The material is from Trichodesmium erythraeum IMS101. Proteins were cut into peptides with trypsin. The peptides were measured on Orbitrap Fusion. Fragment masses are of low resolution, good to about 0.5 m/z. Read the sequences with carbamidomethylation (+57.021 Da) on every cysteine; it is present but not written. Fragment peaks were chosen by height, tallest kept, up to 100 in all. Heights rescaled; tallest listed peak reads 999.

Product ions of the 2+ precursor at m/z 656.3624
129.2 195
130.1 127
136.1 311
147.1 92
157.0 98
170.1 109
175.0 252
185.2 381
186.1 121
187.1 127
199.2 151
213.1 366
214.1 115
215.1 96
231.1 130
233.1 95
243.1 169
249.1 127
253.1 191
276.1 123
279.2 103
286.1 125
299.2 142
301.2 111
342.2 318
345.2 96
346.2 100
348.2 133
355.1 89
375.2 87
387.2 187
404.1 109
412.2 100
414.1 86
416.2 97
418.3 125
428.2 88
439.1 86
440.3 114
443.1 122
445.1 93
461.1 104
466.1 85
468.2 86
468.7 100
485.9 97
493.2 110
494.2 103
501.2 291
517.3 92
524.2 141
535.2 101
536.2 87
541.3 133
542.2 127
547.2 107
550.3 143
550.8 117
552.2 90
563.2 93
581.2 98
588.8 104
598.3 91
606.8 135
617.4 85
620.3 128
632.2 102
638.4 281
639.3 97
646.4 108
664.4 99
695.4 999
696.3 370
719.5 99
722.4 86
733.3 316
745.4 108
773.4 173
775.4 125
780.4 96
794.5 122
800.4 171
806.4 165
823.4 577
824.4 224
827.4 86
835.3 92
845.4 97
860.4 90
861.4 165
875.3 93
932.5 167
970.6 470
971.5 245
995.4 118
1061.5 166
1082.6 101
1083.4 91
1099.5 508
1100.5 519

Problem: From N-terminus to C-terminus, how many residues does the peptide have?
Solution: A total of 11 residues.

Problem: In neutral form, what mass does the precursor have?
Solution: Evaluating 2 × (m/z − 1.00728) gives 1310.710 Da.

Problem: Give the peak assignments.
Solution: 695.4: y6, 823.4: y7, 1099.5: y9, 970.6: y8, 185.2: a2, 696.3: y6 M+1, 213.1: b2, 342.2: b3, 501.2: y4, 638.4: y5, 175.0: y1, 971.5: y8 M+1, 824.4: y7 M+1, 387.2: y3, 806.4: y7-NH3, 550.3: y9++, 348.2: y6++, 157.0: y1-H2O, 639.3: y5 M+1, 617.4: b5

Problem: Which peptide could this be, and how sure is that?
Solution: VLEFQGHNVLR
Confidence: confident, 99%

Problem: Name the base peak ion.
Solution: For m/z 695.4, the assignment is y6: the last 6 residues (GHNVLR), charge 1+.

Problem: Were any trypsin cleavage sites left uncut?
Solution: No, none.

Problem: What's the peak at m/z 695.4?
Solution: The m/z 695.4 peak is y6, meaning the last 6 residues (GHNVLR), charge 1+.